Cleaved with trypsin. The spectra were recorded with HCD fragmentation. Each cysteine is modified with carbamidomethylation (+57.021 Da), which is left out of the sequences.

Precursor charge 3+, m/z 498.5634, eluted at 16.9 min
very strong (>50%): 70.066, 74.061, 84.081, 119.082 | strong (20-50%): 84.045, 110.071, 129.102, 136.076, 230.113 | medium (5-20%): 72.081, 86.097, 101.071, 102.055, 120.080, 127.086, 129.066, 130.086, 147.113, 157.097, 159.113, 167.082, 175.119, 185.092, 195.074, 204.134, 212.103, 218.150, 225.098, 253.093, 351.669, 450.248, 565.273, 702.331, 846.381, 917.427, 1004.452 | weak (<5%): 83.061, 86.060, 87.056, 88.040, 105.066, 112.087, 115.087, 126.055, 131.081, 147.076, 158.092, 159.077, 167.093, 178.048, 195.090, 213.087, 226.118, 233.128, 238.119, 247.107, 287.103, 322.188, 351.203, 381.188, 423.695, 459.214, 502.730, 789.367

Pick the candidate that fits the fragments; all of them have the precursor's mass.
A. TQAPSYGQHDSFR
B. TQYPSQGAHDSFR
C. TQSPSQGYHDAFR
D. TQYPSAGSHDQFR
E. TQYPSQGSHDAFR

Candidate D, TQYPSAGSHDQFR. Matched b and y ions per candidate: 6 for A, 8 for B, 3 for C, 14 for D and 8 for E.

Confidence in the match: very strong
Fragment matches: 70.066 imm P | 74.061 a1 | 84.045 imm Q-NH3 | 88.040 imm D | 101.071 imm Q | 110.071 imm H | 112.087 imm R-NH3 | 120.080 imm F | 129.066 int AG | 131.081 int SA-CO | 136.076 imm Y | 157.097 int PS-CO | 158.092 y1-NH3 | 159.077 int SA | 167.082 int PS-H2O | 175.119 y1 | 185.092 int PS | 212.103 b2-H2O | 213.087 b2-NH3 | 225.098 int SH | 230.113 b2 | 253.093 int HD | 322.188 y2 | 351.669 y5^2 | 423.695 y7^2 | 450.248 y3 | 459.214 y8^2 | 502.730 y9^2 | 565.273 y4 | 702.331 y5 | 789.367 y6 | 846.381 y7 | 917.427 y8 | 1004.452 y9